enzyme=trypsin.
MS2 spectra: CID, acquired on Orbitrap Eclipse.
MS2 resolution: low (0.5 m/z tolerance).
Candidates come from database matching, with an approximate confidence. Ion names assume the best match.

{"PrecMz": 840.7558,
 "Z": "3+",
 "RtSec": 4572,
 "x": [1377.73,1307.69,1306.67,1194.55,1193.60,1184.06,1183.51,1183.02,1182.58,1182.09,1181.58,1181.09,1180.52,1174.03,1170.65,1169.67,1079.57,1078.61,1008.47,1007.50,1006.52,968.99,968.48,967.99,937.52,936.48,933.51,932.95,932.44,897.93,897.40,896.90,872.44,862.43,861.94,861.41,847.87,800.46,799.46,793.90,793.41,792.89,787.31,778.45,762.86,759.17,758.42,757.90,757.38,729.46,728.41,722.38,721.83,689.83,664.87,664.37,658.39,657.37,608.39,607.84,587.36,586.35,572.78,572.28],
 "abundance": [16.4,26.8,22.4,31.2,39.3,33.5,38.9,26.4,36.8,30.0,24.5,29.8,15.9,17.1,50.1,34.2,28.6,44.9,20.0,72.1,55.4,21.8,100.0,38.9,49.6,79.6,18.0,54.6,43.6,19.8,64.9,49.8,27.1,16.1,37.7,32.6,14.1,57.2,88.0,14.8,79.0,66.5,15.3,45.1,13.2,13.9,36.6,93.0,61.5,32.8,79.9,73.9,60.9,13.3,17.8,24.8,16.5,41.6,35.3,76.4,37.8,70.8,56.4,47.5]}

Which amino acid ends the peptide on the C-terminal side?
It is arginine (R).

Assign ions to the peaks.
- y_5, 586.35
- y_6, 657.37
- y_7, 728.41
- y_8, 799.46
- y_9, 936.48
- y_10, 1007.50
- y_11, 1078.61
- y_12, 1193.60
- y_13, 1306.67
- y_14, 1377.73
- y_14(2+), 689.83
- b_5, 778.45
- b_7, 1006.52
- b_8(2+), 572.28
- b_9(2+), 607.84
- b_10(2+), 664.37
- b_11(2+), 721.83
- b_12(2+), 757.38
- b_13(2+), 792.89
- b_14(2+), 861.41
- b_15(2+), 896.90
- b_16(2+), 932.95
- b_17(2+), 968.48
- b_21(2+), 1174.03
- y_6 13C, 658.39
- y_7 13C, 729.46
- y_8 13C, 800.46
- y_9 13C, 937.52
- y_10 13C, 1008.47
- y_11 13C, 1079.57
- y_12 13C, 1194.55

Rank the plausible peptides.
[+304.2071]-GTAEDVEHALDAAHAAAPAWGR 99%

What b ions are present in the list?
b5, b7, b8, b9, b10, b11, b12, b13, b14, b15, b16, b17 and b21.

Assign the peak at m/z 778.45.
mz=778.45; ion=b_5; description=the first 5 residues (GTAED), charge 1+

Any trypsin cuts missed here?
No.